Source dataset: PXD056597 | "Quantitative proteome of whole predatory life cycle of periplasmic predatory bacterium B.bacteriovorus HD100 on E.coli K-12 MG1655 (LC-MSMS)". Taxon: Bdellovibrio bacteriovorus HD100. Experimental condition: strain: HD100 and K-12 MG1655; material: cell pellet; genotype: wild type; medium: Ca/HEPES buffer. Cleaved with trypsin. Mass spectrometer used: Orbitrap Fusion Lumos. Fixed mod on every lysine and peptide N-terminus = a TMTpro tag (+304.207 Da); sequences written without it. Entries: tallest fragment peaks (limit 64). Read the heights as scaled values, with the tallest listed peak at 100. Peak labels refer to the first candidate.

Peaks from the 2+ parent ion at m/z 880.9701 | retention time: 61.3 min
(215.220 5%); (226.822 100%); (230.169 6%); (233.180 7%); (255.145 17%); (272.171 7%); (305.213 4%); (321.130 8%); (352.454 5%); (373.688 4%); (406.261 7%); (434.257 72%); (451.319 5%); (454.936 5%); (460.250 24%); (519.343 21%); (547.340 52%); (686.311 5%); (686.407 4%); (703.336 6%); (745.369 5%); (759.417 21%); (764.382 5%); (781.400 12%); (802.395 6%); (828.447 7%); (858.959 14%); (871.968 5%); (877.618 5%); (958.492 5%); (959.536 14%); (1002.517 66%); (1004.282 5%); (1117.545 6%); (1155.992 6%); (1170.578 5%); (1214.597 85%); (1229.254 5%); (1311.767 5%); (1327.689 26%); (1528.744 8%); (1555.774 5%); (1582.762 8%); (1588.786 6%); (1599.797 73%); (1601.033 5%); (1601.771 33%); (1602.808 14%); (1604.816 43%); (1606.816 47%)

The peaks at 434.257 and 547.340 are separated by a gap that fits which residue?
The spacing of 113.083 matches leucine or isoleucine (L/I), whose residue mass is 113.084.

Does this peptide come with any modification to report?
None.

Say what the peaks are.
272.171 -> y2 +PR | 460.250 -> y4 +ST | 703.336 -> y6 +NE | 802.395 -> y7 +V | 1002.517 -> y9 +SI | 1117.545 -> y10 +D | 1214.597 -> y11 +P | 1327.689 -> y12 +I | 434.257 -> b1 +E | 547.340 -> b2 +I | 759.417 -> b4 +PD | 959.536 -> b6 +SI | 255.145 -> y2-NH3 | 686.311 -> y6-NH3 | 828.447 -> b5-H2O | 406.261 -> a1 | 519.343 -> a2 | 871.968 -> parent-H2O++ | 305.213 -> whole tag

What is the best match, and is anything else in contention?
1. EIPDSIVNESTPR - 0.99